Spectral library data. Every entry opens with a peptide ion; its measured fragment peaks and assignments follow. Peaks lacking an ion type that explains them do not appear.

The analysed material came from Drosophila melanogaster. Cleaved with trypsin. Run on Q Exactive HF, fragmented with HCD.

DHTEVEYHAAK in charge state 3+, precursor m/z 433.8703
102.056 30 imm. E
110.072 81 imm. H
129.103 37 y(1)-18
130.087 27 y(1)-17
136.076 51 imm. Y
147.113 33 y(1)
181.108 6 internal HA-28
201.124 9 y(2)-17
203.103 27 internal TE-28
209.103 25 internal HA
213.628 14 y(4)^2+
218.150 15 y(2)
225.099 31 a(2)
231.098 28 internal TE
235.083 10 b(2)-18
253.093 100 b(2)
280.141 8 internal HAA
289.186 37 y(3)
295.158 15 y(5)^2+
301.131 18 internal YH
336.131 16 b(3)-18
350.679 6 y(6)-18^2+
354.142 15 b(3)
426.247 34 y(4)
427.866 9 precursor-18^3+
443.204 7 internal YHAA
465.176 24 b(4)-18
483.186 35 b(4)
497.212 9 b(8)-18^2+
501.209 8 internal EYHA
506.216 14 b(8)^2+
541.725 6 b(9)^2+
554.261 9 a(5)
564.242 12 b(5)-18
582.253 20 b(5)
589.309 32 y(5)
693.292 12 b(6)-18
700.348 11 y(6)-18
701.334 6 y(6)-17
711.299 21 b(6)
718.351 26 y(6)
817.428 28 y(7)
874.356 9 b(7)
P(correct): 99%

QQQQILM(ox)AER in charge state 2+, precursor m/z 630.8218
101.071 35 a(1)
175.119 28 y(1)
239.114 34 b(2)-18
240.098 67 b(2)-17
257.126 40 b(2)
367.172 23 b(3)-18
368.158 51 b(3)-17
375.203 30 y(3)
385.183 33 b(3)
458.237 17 y(4)-64
496.215 43 b(4)-17
522.235 42 y(4)
571.323 61 y(5)-64
621.816 100 precursor-18^2+
635.315 94 y(5)
684.410 41 y(6)-64
748.409 45 y(6)
812.462 38 y(7)-64
876.456 58 y(7)
940.521 58 y(8)-64
1004.525 47 y(8)
P(correct): 99%

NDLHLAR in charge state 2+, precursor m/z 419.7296
86.097 100 imm. L/I
87.056 8 a(1)
88.040 7 imm. D
110.072 17 imm. H
175.119 8 y(1)
202.083 7 a(2)
230.077 20 b(2)
246.156 13 y(2)
248.653 9 y(4)^2+
305.195 6 y(5)^2+
359.241 20 y(3)
480.216 4 b(4)
496.300 26 y(4)
P(correct): 99%

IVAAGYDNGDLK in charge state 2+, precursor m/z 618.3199
86.097 75 imm. L/I
101.072 27 internal AG-28
129.067 9 internal AG
129.103 29 y(1)-18
136.076 21 imm. Y
147.113 26 y(1)
185.165 100 a(2)
213.160 57 b(2)
260.198 40 y(2)
284.197 21 b(3)
546.291 25 y(5)
661.321 13 y(6)
881.403 49 y(8)
952.445 39 y(9)
1023.479 99 y(10)
1122.555 15 y(11)
P(correct): 99%

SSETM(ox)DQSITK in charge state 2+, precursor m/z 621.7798
102.056 60 imm. E
129.103 53 y(1)-18
147.076 63 a(2)
147.113 50 y(1)
175.071 57 b(2)
248.161 84 y(2)
286.102 53 b(3)-18
448.281 51 y(4)
691.366 76 y(6)
838.402 75 y(7)
875.446 65 y(8)-64
939.449 100 y(8)
P(correct): 99%

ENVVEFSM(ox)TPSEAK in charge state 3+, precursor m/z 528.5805
120.081 70 imm. F
129.103 100 y(1)-18
130.087 15 y(1)-17
147.114 27 y(1)
201.124 19 y(2)-17
218.151 27 y(2)
226.083 23 b(2)-18
244.094 32 b(2)
314.134 10 internal PSE
325.152 30 b(3)-18
343.162 17 b(3)
385.173 16 internal PSEA
424.225 14 b(4)-18
434.224 11 y(4)
531.278 77 y(5)
614.314 20 y(6)-18
632.324 40 y(6)
761.355 12 y(7)-18
779.353 19 y(7)
848.384 12 y(8)-18
866.396 11 y(8)
995.458 11 y(9)-18
1124.505 11 y(10)-18
P(correct): 99%